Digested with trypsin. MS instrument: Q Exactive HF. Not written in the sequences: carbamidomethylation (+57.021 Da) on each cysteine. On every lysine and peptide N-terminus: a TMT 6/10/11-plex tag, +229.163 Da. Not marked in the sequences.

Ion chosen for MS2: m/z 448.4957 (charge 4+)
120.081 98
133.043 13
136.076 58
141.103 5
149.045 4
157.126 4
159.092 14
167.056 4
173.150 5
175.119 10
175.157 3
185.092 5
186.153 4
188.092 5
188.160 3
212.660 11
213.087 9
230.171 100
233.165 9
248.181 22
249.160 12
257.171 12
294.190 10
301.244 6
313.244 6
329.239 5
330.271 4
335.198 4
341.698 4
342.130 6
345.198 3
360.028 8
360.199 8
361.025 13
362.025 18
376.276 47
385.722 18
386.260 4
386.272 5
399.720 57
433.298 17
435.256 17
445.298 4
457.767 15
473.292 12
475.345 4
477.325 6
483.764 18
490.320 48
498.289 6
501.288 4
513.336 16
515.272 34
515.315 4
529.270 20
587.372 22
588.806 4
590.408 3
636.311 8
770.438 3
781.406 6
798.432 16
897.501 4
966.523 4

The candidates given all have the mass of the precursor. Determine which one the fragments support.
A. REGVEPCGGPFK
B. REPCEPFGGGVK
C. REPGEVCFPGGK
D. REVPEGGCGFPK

REPGEVCFPGGK, option C.

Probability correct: 99%
Ions assigned:
- y1 +K, 376.28
- y2 +G, 433.30
- y3 +G, 490.32
- y4 +P, 587.37
- y4²⁺, 294.19
- b1 +R, 386.27
- b2 +E, 515.32
- b4²⁺ +PG, 335.20
- b5 +E, 798.43
- b5²⁺, 399.72
- b6 +V, 897.50
- b7²⁺ +C, 529.27
- y3-NH3, 473.29
- b2-NH3, 498.29
- b5-NH3, 781.41
- a5, 770.44
- immonium F, 120.08
- immonium C(cam), 133.04
- whole tag, 230.17